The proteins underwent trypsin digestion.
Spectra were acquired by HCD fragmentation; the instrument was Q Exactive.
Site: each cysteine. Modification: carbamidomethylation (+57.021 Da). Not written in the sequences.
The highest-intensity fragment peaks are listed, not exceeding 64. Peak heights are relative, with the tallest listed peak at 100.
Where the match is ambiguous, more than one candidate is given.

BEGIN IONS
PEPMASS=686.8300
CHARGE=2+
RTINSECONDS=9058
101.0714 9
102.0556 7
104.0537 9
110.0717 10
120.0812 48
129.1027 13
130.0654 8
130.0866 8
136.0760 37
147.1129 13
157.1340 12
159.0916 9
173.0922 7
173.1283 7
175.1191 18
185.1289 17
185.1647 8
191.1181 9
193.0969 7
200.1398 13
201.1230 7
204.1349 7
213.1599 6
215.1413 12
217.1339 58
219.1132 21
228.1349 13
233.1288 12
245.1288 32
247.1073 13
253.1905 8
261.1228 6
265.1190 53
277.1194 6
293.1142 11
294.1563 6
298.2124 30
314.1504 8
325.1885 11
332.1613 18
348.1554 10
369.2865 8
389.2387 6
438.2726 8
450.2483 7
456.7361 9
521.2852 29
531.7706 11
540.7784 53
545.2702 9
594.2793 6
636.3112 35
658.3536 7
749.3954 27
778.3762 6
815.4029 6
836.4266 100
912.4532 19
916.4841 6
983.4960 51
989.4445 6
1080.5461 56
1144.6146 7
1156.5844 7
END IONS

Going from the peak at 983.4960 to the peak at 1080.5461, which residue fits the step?
Between the peaks lies a gap of 97.0501, matching proline (P), for which the residue mass is 97.0528.

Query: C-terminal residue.
R, that is, arginine.

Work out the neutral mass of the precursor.
1371.645 Da; that is (m/z − 1.00728) times 2.

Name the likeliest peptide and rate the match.
1. EYPFSLDAFQR (confidence 0.99)

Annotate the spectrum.
101.0714 (imm. Q) | 102.0556 (a1) | 120.0812 (imm. F) | 136.0760 (imm. Y) | 173.1283 (internal SL-CO) | 175.1191 (y1) | 191.1181 (internal AF-CO) | 201.1230 (internal SL) | 217.1339 (internal PF-CO) | 219.1132 (internal AF) | 233.1288 (internal YP-CO) | 245.1288 (internal PF) | 261.1228 (internal YP) | 265.1190 (a2) | 293.1142 (b2) | 314.1504 (internal PFS-H2O) | 332.1613 (internal PFS) | 450.2483 (y3) | 521.2852 (y4) | 531.7706 (y9-H2O 2+) | 540.7784 (y9 2+) | 636.3112 (y5) | 749.3954 (y6) | 836.4266 (y7) | 983.4960 (y8) | 1080.5461 (y9)

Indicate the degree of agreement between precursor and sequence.
Against the calculated m/z of 686.8302, the error is -0.3 ppm.

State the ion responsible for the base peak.
The peak at m/z 836.4266 comes from y7, that is, the last 7 residues (SLDAFQR), charge 1+.

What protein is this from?
Exosome RNA helicase MTR4 (SKIV2L2, A0A8V0YUC5, Gallus gallus), residues 190 to 200; it is shared, with other genes numbering 1.